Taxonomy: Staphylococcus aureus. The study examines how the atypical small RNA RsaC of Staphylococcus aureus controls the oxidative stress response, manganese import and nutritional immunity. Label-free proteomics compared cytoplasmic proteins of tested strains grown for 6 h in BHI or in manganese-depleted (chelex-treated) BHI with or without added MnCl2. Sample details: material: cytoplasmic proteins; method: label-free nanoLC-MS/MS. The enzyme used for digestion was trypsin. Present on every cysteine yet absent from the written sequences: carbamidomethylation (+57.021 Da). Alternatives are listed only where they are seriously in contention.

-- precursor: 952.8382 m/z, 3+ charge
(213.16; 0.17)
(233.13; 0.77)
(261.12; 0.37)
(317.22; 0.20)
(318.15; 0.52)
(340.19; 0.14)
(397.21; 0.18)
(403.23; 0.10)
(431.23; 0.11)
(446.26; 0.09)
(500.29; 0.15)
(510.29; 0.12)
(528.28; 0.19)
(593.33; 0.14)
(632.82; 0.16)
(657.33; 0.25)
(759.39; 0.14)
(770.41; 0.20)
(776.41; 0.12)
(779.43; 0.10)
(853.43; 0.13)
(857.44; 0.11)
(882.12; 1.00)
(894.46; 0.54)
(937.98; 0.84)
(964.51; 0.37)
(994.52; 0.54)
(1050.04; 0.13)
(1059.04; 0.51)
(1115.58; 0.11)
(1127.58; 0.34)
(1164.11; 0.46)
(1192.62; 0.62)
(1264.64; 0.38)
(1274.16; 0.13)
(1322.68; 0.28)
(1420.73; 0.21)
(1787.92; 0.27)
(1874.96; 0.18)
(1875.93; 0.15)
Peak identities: 317.22: y3 +GLK; 446.26: y4 +E; 593.33: y5 +F; 964.51: y9; 1127.58: y10 +Y; 1264.64: y11 +H; 632.82: y11 2+; 1420.73: y13 +GV; 1787.92: y17; 894.46: y17 2+; 1874.96: y18 +S; 937.98: y18 2+; 994.52: y19 2+ +I; 1059.04: y20 2+ +E; 1115.58: y21 2+ +I; 1164.11: y22 2+ +P; 1192.62: y23 2+ +G; 1274.16: y24 2+ +Y; 1322.68: y25 2+ +P; 882.12: y25 3+; 213.16: b2 +IV; 1050.04: y20-H2O 2+; 233.13: internal-PY-CO; 261.12: internal-PY; 318.15: internal-PYG; 340.19: internal-PIE; 397.21: internal-GPIE; 431.23: internal-YGPI; 528.28: internal-PYGPI; 657.33: internal-PYGPIE
Interpretation: IVPYGPIEISPAAQGVHYGQSVFEGLK
Certainty: firm, 99%
Close rivals: nothing close
Mods: none
Precursor error: +2.4 ppm
Share of listed intensity explained: 89%
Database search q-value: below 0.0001
Protein: Probable branched-chain-amino-acid aminotransferase (ilvE, P63512)
Position in protein: 48-74
Organism: Staphylococcus aureus
Order taken from the database: I1-V2, P11-Q14, G15-V16, G19-V22, G25-K27